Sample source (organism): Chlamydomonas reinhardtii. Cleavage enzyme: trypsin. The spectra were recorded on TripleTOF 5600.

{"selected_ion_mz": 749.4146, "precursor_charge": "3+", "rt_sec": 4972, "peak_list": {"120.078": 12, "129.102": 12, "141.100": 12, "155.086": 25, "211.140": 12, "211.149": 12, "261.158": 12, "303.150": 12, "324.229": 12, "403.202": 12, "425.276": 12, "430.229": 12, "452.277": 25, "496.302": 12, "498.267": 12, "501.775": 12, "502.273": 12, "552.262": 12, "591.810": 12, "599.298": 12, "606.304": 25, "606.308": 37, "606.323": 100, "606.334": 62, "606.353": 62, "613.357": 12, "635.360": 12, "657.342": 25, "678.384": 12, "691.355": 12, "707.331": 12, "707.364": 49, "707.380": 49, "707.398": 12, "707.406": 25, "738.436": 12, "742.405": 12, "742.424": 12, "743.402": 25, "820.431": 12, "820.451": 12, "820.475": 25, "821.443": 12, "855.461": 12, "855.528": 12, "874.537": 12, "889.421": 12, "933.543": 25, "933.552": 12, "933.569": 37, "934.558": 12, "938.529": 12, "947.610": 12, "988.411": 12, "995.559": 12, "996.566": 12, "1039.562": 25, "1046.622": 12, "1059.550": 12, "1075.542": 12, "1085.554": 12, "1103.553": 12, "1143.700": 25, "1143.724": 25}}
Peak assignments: y_6 = 606.323, y_7 = 707.380, y_8 = 820.451, y_9 = 933.543, y_10 = 1046.622, y_11 = 1143.700, b_5 = 613.357, b_6 = 742.405, b_7 = 855.461, b_9 = 1103.553, b_11^2 = 657.342, y_1-18 = 129.102, b_9-64 = 1039.562, b_9-18 = 1085.554, b_10-18^2 = 591.810, precursor-18^3 = 743.402, int PLL = 324.229, int TPLL = 425.276, F immonium = 120.078
Possible peptides:
  VM(+15.99)RPLELM(+15.99)TPLLITPGFTGK 90%
Modified residues: oxidation on M2 and oxidation on M8 | Formula: C102H172N24O28S2 | Calculated mass: 2245.2214 Da | Matched intensity: 34% | Backbone bonds with an ion: 9 of 19 | Species: Chlamydomonas reinhardtii | Neutral mass: 2245.222 Da | Order not shown by the fragments: V1-L5, M8-T9, P15-K20